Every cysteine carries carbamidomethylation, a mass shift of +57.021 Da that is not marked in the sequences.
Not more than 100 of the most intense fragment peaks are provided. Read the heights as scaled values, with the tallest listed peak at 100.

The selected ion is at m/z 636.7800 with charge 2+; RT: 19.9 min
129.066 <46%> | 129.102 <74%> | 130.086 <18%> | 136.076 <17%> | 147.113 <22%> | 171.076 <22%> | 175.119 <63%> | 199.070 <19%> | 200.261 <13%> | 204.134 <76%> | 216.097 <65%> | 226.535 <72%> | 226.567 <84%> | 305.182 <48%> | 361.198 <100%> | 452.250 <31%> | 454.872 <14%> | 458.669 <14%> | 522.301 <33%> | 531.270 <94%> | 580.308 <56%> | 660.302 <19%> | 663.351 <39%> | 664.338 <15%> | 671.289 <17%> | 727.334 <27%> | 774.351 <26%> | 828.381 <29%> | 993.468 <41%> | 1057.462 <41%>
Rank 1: TNNDTM(ox)GAFTGK
Conf.: high
Not ruled out: -
PTMs: oxidation on M6
Explained intensity: 40%
Bond coverage: 6 of 11
Precursor neutral mass: 1271.545 Da
Order not fixed by the main ion series: T1-N2, N3-M6, G7-A8
Explained peaks:
129.102 → y1-H2O
130.086 → y1-NH3
147.113 → y1
199.070 → b2-NH3
204.134 → y2
216.097 → b2
305.182 → y3
452.250 → y4
580.308 → y6
993.468 → y10-CH4SO
1057.462 → y10

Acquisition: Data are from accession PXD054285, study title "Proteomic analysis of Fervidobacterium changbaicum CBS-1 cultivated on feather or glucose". The sample derives from Fervidobacterium changbaicum. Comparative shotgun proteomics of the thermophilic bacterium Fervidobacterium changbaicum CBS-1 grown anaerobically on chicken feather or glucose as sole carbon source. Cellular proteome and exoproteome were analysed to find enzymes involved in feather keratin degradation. Recorded for this sample: strain: CBS-1; genome: CP026721. The proteins were cleaved with trypsin. For these measurements the instrument was Orbitrap Exploris 480.